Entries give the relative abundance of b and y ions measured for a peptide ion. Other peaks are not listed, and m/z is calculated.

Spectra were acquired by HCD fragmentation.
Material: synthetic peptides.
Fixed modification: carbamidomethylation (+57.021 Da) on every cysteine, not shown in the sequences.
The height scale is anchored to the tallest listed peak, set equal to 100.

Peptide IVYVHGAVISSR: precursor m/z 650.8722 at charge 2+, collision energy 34
175.12 : 8 y1
213.16 : 57 b2
262.15 : 2 y2
349.18 : 6 y3
376.22 : 40 b3
413.73 : 100 y8 2+
462.27 : 8 y4
463.26 : 15 y9 2+
475.29 : 4 b4
544.80 : 23 y10 2+
561.34 : 8 y5
594.33 : 10 y11 2+
612.35 : 3 b5
632.37 : 13 y6
669.37 : 2 b6
689.39 : 87 y7
740.41 : 3 b7
826.45 : 74 y8
839.48 : 2 b8
925.52 : 18 y9
1088.58 : 23 y10
1187.65 : 1 y11

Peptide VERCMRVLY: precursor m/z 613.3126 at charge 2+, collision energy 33
182.08 : 37 y1
229.12 : 21 b2
273.13 : 4 b4 2+
295.17 : 29 y2
385.22 : 12 b3
416.70 : 77 b6 2+
466.23 : 28 b7 2+
499.26 : 100 y7 2+
522.78 : 58 b8 2+
545.25 : 7 b4
550.33 : 11 y4
563.78 : 10 y8 2+
676.29 : 9 b5
681.38 : 19 y5
841.41 : 52 y6

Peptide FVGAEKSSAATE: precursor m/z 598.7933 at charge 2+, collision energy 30
148.06 : 25 y1
247.14 : 40 b2
249.11 : 49 y2
304.17 : 10 b3
320.15 : 4 y3
525.26 : 5 y11 2+
693.34 : 7 y7
822.38 : 12 y8
877.44 : 10 b9
893.42 : 7 y9
948.48 : 24 b10
950.44 : 100 y10
1049.53 : 10 b11

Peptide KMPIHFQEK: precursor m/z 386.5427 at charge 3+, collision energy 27
147.11 : 30 y1
260.14 : 5 b2
276.16 : 10 y2
304.17 : 6 b5 2+
344.67 : 38 y5 2+
357.20 : 2 b3
377.71 : 3 b6 2+
401.22 : 18 y6 2+
404.21 : 8 y3
441.74 : 3 b7 2+
449.74 : 100 y7 2+
470.28 : 7 b4
506.26 : 9 b8 2+
515.26 : 69 y8 2+
551.28 : 56 y4
607.34 : 2 b5
688.34 : 59 y5
801.43 : 15 y6
882.47 : 1 b7
898.48 : 16 y7

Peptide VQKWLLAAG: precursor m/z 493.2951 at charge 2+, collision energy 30
147.08 : 100 y2
218.11 : 31 y3
228.13 : 48 b2
331.20 : 7 y4
356.23 : 5 b3
384.74 : 8 b6 2+
420.26 : 14 b7 2+
455.78 : 6 b8 2+
655.39 : 29 b5
758.46 : 66 y7
768.48 : 28 b6
839.51 : 40 b7
886.51 : 17 y8

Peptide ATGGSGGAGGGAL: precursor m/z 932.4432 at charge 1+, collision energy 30
374.20 : 35 y5
431.19 : 27 b6
445.24 : 73 y6
488.21 : 58 b7
502.26 : 65 y7
616.27 : 49 b9
646.32 : 55 y9
673.29 : 29 b10
703.34 : 36 y10
730.31 : 71 b11
760.36 : 100 y11
801.35 : 78 b12

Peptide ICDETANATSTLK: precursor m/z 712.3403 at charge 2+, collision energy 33
147.11 : 12 y1
260.20 : 10 y2
274.12 : 55 b2
361.24 : 15 y3
389.15 : 25 b3
448.28 : 30 y4
518.19 : 6 b4
549.32 : 30 y5
620.36 : 26 y6
655.80 : 9 y12 2+
690.28 : 1 b6
734.40 : 42 y7
805.44 : 54 y8
875.36 : 1 b8
906.49 : 59 y9
1035.53 : 39 y10
1150.56 : 100 y11
1310.59 : 26 y12

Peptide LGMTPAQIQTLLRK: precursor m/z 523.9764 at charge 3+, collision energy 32
147.11 : 2 y1
171.11 : 12 b2
302.15 : 3 b3
303.21 : 3 y2
403.20 : 4 b4
416.30 : 5 y3
436.29 : 1 y7 2+
500.32 : 5 y8 2+
529.38 : 4 y4
535.84 : 8 y9 2+
584.36 : 100 y10 2+
630.43 : 16 y5
634.89 : 32 y11 2+
699.35 : 2 b7
700.41 : 5 y12 2+
728.92 : 23 y13 2+
758.49 : 24 y6
871.57 : 16 y7
999.63 : 10 y8
1070.67 : 7 y9
1167.72 : 15 y10

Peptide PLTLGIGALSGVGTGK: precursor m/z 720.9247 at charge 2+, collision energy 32
147.11 : 16 y1
204.13 : 12 y2
211.14 : 70 b2
305.18 : 9 y3
312.19 : 80 b3
362.20 : 39 y4
425.28 : 12 b4
461.27 : 12 y5
482.30 : 26 b5
518.29 : 27 y6
565.33 : 2 y13 2+
595.38 : 10 b6
605.33 : 40 y7
652.40 : 2 b7
718.41 : 24 y8
723.44 : 5 b8
789.45 : 17 y9
846.47 : 100 y10
923.56 : 2 b10
959.55 : 26 y11
980.58 : 3 b11
1016.57 : 82 y12
1129.66 : 32 y13
1230.71 : 46 y14
1343.79 : 7 y15

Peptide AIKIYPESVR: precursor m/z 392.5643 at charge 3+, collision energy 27
175.12 : 19 y1
181.11 : 2 y3 2+
185.13 : 14 b2
274.19 : 9 y2
294.16 : 61 y5 2+
313.22 : 9 b3
343.72 : 3 b6 2+
361.22 : 100 y3
375.69 : 4 y6 2+
426.31 : 31 b4
490.26 : 70 y4
496.28 : 29 y8 2+
552.82 : 4 y9 2+
587.31 : 84 y5
589.37 : 42 b5
750.38 : 29 y6
863.46 : 17 y7

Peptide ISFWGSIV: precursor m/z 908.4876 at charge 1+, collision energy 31
201.12 : 61 b2
348.19 : 78 b3
534.27 : 65 b4
561.30 : 67 y5
591.29 : 100 b5
678.32 : 59 b6

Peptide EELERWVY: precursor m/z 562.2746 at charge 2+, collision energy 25
182.08 : 100 y1
259.09 : 26 b2
281.15 : 16 y2
372.18 : 3 b3
422.20 : 8 b6 2+
433.23 : 9 y6 2+
467.23 : 2 y3
471.74 : 9 b7 2+
623.33 : 20 y4
657.32 : 6 b5
752.37 : 33 y5
843.40 : 28 b6
865.46 : 59 y6
942.47 : 53 b7
994.50 : 5 y7

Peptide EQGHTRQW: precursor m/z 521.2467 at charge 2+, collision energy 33
205.10 : 13 y1
258.11 : 13 b2
333.16 : 4 y2
355.17 : 14 b6 2+
364.19 : 27 y5 2+
392.70 : 25 y6 2+
419.20 : 38 b7 2+
456.73 : 6 y7 2+
489.26 : 30 y3
590.30 : 79 y4
709.34 : 11 b6
727.36 : 29 y5
784.38 : 100 y6
837.40 : 12 b7

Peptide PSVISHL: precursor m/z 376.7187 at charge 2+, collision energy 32
132.10 : 4 y1
185.09 : 37 b2
269.16 : 100 y2
284.16 : 15 b3
311.17 : 8 b6 2+
356.19 : 99 y3
397.24 : 6 b4
469.28 : 66 y4
484.28 : 7 b5
568.35 : 29 y5
655.38 : 84 y6